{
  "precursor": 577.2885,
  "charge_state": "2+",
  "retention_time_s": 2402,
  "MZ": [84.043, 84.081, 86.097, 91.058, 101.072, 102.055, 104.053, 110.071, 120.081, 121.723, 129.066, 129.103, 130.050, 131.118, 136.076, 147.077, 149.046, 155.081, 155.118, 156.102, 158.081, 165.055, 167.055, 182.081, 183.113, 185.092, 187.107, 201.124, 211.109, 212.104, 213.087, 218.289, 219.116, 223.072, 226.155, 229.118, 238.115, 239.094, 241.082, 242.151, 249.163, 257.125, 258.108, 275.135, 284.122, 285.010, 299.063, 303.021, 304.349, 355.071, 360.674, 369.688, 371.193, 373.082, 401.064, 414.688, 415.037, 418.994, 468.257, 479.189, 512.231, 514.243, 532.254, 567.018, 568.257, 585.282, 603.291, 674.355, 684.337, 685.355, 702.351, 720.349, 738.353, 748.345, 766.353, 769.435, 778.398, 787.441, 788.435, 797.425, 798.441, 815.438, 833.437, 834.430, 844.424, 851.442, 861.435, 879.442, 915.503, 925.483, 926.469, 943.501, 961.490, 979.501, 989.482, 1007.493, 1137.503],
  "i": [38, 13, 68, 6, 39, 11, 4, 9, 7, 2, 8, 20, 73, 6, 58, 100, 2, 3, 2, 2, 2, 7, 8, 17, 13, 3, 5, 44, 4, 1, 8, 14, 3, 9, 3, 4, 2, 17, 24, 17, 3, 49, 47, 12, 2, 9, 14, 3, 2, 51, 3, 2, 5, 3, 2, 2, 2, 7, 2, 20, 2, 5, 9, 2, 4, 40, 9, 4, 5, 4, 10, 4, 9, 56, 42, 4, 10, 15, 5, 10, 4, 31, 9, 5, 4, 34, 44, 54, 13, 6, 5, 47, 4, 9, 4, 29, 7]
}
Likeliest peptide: EVM[Oxidation]RAYLQQ (99%)
Modified residues: oxidation on M3 | Molecular formula: C49H80N14O16S | Mass error: +2.3 ppm | Explained intensity: 68% | Backbone bonds with an ion: 6 of 8 | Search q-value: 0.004 | Source protein: Actin-related protein 2/3 complex subunit 3 (ARPC3, O15145) | Location: 127-135 | Taxon: Homo sapiens | Neutral mass: 1152.562 Da
Annotated peaks:
84.043  imm E-H2O
86.097  imm L/I
101.072  imm Q
102.055  a1
104.053  imm M
129.066  y1-H2O
130.050  y1-NH3
136.076  imm Y
147.077  y1
201.124  a2
211.109  b2-H2O
229.118  b2
242.151  int. LQ
257.125  y2-H2O
258.108  y2-NH3
275.135  y2
371.193  y3-NH3
468.257  b4-CH4SO
514.243  b4-H2O
532.254  b4
585.282  b5-H2O
603.291  b5
702.351  b6-CH4SO
748.345  b6-H2O
766.353  b6
815.438  b7-CH4SO
851.442  a7
861.435  b7-H2O
879.442  b7
943.501  b8-CH4SO
979.501  a8
989.482  b8-H2O
1007.493  b8

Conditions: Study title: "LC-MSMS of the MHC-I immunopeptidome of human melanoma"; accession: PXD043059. Source species: Homo sapiens. Sample conditions: extract: MHC class I immunoprecipitated peptides. The peptides were not produced by a protease digestion step. Mass spectrometer: orbitrap.